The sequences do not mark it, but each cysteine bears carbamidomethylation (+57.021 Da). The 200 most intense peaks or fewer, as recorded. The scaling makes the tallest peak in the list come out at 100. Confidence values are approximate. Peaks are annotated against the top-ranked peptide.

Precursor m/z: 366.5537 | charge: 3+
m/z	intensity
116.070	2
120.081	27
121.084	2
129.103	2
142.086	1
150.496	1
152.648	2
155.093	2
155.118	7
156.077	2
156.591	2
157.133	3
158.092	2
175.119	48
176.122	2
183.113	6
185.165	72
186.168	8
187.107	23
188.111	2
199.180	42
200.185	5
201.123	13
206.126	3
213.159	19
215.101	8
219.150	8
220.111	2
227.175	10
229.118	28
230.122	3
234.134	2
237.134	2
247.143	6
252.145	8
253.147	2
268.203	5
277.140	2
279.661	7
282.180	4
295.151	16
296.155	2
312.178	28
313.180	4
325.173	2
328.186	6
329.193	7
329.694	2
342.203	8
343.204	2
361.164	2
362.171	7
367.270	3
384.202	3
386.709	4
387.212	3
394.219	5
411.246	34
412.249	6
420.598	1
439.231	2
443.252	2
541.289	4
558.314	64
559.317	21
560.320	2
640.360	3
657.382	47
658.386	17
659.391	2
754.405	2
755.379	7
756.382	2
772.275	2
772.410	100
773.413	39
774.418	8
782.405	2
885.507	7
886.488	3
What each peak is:
y6 772.410
a2 185.165
y4 558.314
y1 175.119
y5 657.382
LI-CO internal 199.180
y6 isotope 773.413
y3 411.246
ID internal 229.118
y2 312.178
imm(F) 120.081
DV-CO internal 187.107
y4 isotope 559.317
b2 213.159
y5 isotope 658.386
y2-NH3 295.151
ID-CO internal 201.123
LI internal 227.175
VF-CO internal 219.150
DV internal 215.101
a2 isotope 186.168
LID internal 342.203
y6 2nd isotope 774.418
y5 2+ 329.193
y4 2+ 279.661
y6-NH3 755.379
DVF internal 362.171
IDV internal 328.186
VF internal 247.143
y3 isotope 412.249
LI-CO internal isotope 200.185
y3-NH3 394.219
y2 isotope 313.180
y4-NH3 541.289
y6 2+ 386.709
y5-NH3 640.360
ID internal isotope 230.122
y3 2+ 206.126
FVH internal 384.202
y6 2+ isotope 387.212
y1 isotope 176.122
VH internal 237.134
y4 2nd isotope 560.320
y5 2nd isotope 659.391
y7 2+ 443.252
y1-NH3 158.092
y6-H2O 754.405
y2 2+ 156.591
y6-NH3 isotope 756.382
LID internal isotope 343.204
imm(F) isotope 121.084
DV-CO internal isotope 188.111
y2-NH3 isotope 296.155
y5 2+ isotope 329.694
Peptide call: VLIDVFVHR
Match probability: 99%
Modifications: none
Elemental formula: C52H84N14O12
Error: -0.0 ppm
Share of listed intensity explained: 91%
Backbone bonds with an ion: 7 of 8
Source protein: Adenine phosphoribosyltransferase (apt, Q1LRM9)
Position in protein: 50-58

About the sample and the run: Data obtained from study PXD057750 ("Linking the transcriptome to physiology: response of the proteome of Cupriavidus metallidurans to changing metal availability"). Organism(s): Cupriavidus metallidurans CH34. Digestion enzyme: trypsin. The instrument in this experiment was Orbitrap Exploris 480; ions were fragmented by HCD.